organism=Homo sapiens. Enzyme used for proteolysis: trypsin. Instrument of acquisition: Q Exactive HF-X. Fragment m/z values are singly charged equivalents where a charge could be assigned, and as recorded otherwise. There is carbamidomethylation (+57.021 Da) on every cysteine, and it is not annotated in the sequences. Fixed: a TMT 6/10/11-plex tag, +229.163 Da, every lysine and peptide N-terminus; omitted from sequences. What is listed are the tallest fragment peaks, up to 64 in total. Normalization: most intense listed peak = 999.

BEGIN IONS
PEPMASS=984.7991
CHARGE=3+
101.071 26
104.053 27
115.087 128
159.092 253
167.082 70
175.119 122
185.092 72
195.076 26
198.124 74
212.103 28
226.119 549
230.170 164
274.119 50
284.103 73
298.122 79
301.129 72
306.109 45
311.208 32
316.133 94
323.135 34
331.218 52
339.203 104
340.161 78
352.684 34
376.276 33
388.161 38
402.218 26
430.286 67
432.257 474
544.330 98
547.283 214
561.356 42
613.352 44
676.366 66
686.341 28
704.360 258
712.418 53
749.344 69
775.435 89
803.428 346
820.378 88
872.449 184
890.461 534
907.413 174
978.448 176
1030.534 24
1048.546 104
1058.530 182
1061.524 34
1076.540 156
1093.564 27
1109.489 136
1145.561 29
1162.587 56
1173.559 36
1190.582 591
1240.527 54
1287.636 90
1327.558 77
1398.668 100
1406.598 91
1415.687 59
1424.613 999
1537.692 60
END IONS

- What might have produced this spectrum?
  TVNCVSWNPQIPSMMASASDDGTVR
Probability correct: 99%

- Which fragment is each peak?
  1424.613 -> y14, 1190.582 -> b8, 226.119 -> internal PQ, 890.461 -> b6, 432.257 -> y4, 803.428 -> b5, 704.360 -> b4, 159.092 -> imm. W, 547.283 -> y5, 872.449 -> b6-H2O, 1058.530 -> b7-H2O, 978.448 -> y10, 907.413 -> y9, 230.170 -> tag ion, 1076.540 -> b7, 1109.489 -> y11, 175.119 -> y1, 1048.546 -> a7, 339.203 -> internal PQI, 1398.668 -> b10-NH3, 544.330 -> b3, 316.133 -> internal PSM, 1406.598 -> y14-H2O, 1287.636 -> b9, 775.435 -> a5, 820.378 -> y8, 298.122 -> internal PSM-H2O, 340.161 -> internal NPQ, 1327.558 -> y13, 198.124 -> internal PQ-CO, 185.092 -> internal PS, 301.129 -> internal WN, 167.082 -> internal PS-H2O, 749.344 -> y7, 430.286 -> b2, 676.366 -> a4, 1537.692 -> y15, 1415.687 -> b10, 1162.587 -> a8, 1240.527 -> y12, 331.218 -> b1, 274.119 -> internal SW, 388.161 -> internal SWN, 1173.559 -> b8-NH3, 212.103 -> internal NP, 104.053 -> imm. M, 101.071 -> imm. Q

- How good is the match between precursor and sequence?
  The theoretical m/z is 984.7999, which gives an error of -0.8 ppm.

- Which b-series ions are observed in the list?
  b1, b2, b3, b4, b5, b6, b7, b8, b9 and b10.

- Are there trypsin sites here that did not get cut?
  There are none.